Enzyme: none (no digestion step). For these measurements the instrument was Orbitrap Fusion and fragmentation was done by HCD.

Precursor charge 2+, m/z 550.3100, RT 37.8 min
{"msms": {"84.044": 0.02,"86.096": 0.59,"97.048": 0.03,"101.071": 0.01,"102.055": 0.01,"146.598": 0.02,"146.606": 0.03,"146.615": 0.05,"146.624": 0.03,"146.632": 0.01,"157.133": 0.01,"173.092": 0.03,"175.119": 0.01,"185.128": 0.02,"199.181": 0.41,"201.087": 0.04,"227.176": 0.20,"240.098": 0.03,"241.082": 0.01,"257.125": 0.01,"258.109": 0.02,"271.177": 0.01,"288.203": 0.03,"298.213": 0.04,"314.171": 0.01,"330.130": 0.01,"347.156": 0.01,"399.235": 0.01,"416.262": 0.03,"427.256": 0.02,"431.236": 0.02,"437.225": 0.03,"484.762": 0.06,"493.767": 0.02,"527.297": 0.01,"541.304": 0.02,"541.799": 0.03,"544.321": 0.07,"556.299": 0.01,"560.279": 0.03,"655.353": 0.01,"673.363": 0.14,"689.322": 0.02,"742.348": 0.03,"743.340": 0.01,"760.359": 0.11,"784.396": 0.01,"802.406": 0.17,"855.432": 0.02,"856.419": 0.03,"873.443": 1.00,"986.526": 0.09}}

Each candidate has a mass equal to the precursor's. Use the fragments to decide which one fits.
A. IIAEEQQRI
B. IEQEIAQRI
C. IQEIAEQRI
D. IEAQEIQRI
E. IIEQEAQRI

Answer: A

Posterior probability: 99%
Assigned peaks: E-H2O immonium (84.044), L/I immonium (86.096), Q immonium (101.071), E immonium (102.055), int. IA-CO (157.133), int. AE-CO (173.092), int. IA (185.128), a2 (199.181), int. AE (201.087), b2 (227.176), int. EQ-H2O (240.098), int. QQ (257.125), int. EQ (258.109), y2-NH3 (271.177), y2 (288.203), b3 (298.213), int. IAE (314.171), int. AEE (330.130), y3-NH3 (399.235), y3 (416.262), b4 (427.256), y7²⁺ (437.225), b8²⁺ (484.762), y8²⁺ (493.767), y4-NH3 (527.297), precursor-H2O²⁺ (541.304), precursor-NH3²⁺ (541.799), y4 (544.321), b5 (556.299), y5-H2O (655.353), y5 (673.363), y6-H2O (784.396), y6 (802.406), y7-H2O (855.432), y7-NH3 (856.419), y7 (873.443), y8 (986.526)